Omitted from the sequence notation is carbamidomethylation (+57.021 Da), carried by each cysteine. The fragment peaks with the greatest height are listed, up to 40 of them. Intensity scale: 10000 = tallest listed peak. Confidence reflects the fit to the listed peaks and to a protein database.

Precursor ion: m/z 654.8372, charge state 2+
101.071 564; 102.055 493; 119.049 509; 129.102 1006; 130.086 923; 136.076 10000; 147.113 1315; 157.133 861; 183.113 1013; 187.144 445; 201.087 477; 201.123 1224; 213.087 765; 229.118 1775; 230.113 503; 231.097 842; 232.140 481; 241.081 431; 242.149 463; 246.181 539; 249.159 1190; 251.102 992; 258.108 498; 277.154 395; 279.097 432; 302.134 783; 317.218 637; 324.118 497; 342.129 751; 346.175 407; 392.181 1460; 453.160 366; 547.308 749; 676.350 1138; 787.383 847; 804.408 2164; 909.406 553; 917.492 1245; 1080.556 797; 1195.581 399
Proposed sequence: LDYLQETEAVK
Reliability: 99%
PTMs: none
Formula: C58H93N13O21
Monoisotopic mass: 1307.6609 Da
Mass error: -0.8 ppm
Share of listed intensity explained: 85%
Cleavages seen: 9 of 10
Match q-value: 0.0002
Protein match: ATP synthase subunit b (Bma-asb-1, A0A0H5S422)
Protein positions: 264-274
Order not shown by the fragments: T7-E8
Fragment matches:
147.113  y1
246.181  y2
317.218  y3
547.308  y5
676.350  y6
804.408  y7
917.492  y8
1080.556  y9
1195.581  y10
229.118  b2
392.181  b3
129.102  y1-18
130.086  y1-17
787.383  y7-17
201.123  a2
201.087  int. EA
213.087  int. ET-18
230.113  int. QE-28
231.097  int. ET
242.149  int. LQ
249.159  int. YL-28
251.102  int. DY-28
258.108  int. QE
277.154  int. YL
279.097  int. DY
302.134  int. TEA
101.071  Q immonium
102.055  E immonium
136.076  Y immonium

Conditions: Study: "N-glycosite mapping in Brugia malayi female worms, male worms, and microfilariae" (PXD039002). The sample was obtained from Brugia malayi. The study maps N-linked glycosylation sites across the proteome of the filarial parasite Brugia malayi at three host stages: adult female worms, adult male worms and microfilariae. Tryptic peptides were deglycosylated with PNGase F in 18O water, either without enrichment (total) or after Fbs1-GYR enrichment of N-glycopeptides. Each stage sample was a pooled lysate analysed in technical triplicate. The sample: material: microfilariae; time: microfilariae; treatment: PNGase F deglycosylation in 18O water; extract: total tryptic peptides (no enrichment). Protease used: trypsin. Instrument used: Q Exactive. Fragmentation used: HCD.